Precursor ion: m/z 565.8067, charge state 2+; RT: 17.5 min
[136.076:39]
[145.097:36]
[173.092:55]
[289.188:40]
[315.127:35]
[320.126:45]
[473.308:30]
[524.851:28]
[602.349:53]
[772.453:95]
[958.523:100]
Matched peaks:
289.188	y3
473.308	y5
602.349	y6
772.453	y8
958.523	y10
173.092	b2
145.097	a2
Candidate sequences: {"ATGEGIEALAAK": 0.90}
Modified residues: none | Calculated monoisotopic mass: 1129.5979 Da | Intensity explained: 74% | Bond coverage: 5 of 11 | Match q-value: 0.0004 | From protein: FAD-binding oxidoreductase (CPZ25_017245, A0A4P9CBG4) | Protein positions: 296-307 | Protein's organism: Eubacterium maltosivorans | Neutral mass: 1129.599 Da | Order not shown by the fragments: A1-T2, G3-E4, G5-I6, A8-L9, A10-K12

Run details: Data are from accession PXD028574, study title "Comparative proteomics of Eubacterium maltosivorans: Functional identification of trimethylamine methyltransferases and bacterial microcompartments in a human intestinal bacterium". The sample comes from Eubacterium maltosivorans. Enzyme: trypsin. Spectra were acquired by HCD fragmentation; the instrument was Orbitrap Exploris 480.